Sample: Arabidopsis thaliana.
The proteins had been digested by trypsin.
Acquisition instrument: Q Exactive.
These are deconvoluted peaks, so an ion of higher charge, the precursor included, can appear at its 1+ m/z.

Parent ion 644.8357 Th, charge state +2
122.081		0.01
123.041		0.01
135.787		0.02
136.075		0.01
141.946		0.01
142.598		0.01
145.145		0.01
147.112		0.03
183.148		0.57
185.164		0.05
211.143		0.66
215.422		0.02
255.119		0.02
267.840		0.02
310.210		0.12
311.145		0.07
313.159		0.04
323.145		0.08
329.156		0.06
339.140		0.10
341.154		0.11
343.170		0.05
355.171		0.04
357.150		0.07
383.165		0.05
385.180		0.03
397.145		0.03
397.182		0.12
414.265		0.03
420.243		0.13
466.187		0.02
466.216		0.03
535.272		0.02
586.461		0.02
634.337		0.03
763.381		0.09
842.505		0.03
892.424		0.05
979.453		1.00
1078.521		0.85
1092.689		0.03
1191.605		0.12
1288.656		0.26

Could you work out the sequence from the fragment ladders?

Precursor: m/z 644.8357; charge: 2+; neutral mass: 1287.657 Da.

y series, C-terminal residue first, counted from water plus a proton (19.018):
y1 147.112: +128.094 = K
y(n) 420.243: +273.131 = a gap consistent with S + W
y(n) 535.272: +115.029 = D
y(n) 634.337: +99.065 = V
y(n) 763.381: +129.044 = E
y(n) 892.424: +129.043 = E
y(n) 979.453: +87.029 = S
y(n) 1078.521: +99.068 = V
y(n) 1191.605: +113.084 = L/I
The last y ion falls 97.06 short of MH+, which corresponds to P

b-ion series, N-terminus onward, starting at 1.007 (a proton):
b2 211.143: +210.136 = a gap consistent with L/I + P
b3 310.210: +99.067 = V

Putting the steps together: PLVSEEVD<gap 273.131>K. This is not a full sequence. L = Leu or Ile.

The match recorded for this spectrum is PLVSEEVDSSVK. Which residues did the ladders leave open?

SSV weighs 273.132, for the gap of 273.131.
Whole peptide: calculated 1287.656 Da, measured 1287.657.

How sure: 99%
Identified fragments: 147.112 = y1 | 183.148 = a2 | 211.143 = b2 | 310.210 = b3 | 420.243 = y4 | 535.272 = y5 | 634.337 = y6 | 763.381 = y7 | 892.424 = y8 | 979.453 = y9 | 1078.521 = y10 | 1191.605 = y11 | 1288.656 = precursor